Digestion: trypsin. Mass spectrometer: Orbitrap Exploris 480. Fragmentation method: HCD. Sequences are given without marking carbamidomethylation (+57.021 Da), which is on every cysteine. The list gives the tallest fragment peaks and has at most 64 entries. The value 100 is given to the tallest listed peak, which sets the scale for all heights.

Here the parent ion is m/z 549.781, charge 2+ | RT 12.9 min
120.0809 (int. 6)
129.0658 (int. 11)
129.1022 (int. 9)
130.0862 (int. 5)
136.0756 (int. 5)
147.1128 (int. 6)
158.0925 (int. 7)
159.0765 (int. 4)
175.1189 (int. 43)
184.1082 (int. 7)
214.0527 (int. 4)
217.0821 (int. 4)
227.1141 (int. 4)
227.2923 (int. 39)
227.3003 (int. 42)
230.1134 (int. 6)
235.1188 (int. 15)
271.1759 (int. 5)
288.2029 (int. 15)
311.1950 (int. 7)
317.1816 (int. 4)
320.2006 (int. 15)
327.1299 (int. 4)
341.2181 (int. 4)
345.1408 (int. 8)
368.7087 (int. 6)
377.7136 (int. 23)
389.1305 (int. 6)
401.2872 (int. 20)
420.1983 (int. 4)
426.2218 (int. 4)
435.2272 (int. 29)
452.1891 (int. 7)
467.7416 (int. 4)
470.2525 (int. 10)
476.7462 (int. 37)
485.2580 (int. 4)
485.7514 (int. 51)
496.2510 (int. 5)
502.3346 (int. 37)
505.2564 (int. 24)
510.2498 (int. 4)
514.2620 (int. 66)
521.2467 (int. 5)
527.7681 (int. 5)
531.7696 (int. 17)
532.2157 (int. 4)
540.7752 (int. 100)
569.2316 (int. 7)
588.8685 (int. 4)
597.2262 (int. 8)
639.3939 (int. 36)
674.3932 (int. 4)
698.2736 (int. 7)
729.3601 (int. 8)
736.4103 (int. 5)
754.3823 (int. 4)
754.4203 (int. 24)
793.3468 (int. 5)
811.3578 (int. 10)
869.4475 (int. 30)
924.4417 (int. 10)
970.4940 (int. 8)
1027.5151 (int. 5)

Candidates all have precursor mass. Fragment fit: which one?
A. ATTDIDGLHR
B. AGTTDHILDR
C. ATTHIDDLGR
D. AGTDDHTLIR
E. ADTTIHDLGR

D = AGTDDHTLIR. b and y ions that find a matching peak: 4 for A, 10 for B, 4 for C, 21 for D and 4 for E.

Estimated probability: 99%
Fragment annotation:
- b2, 129.07
- y1-NH3, 158.09
- int. GT, 159.08
- y1, 175.12
- int. TD, 217.08
- b3, 230.11
- y2-NH3, 271.18
- y2, 288.20
- y5-H2O++, 311.20
- y5++, 320.20
- b4-H2O, 327.13
- b4, 345.14
- y6-H2O++, 368.71
- y6++, 377.71
- int. GTDD, 389.13
- y3, 401.29
- y7-H2O++, 426.22
- y7++, 435.23
- y8-H2O++, 476.75
- y8++, 485.75
- y4, 502.33
- y9-H2O++, 505.26
- y9++, 514.26
- p-H2O++, 540.78
- a6, 569.23
- b6, 597.23
- y5, 639.39
- b7, 698.27
- y6-H2O, 736.41
- y6, 754.42
- b8-H2O, 793.35
- b8, 811.36
- y7, 869.45
- b9, 924.44
- y8, 970.49
- y9, 1027.52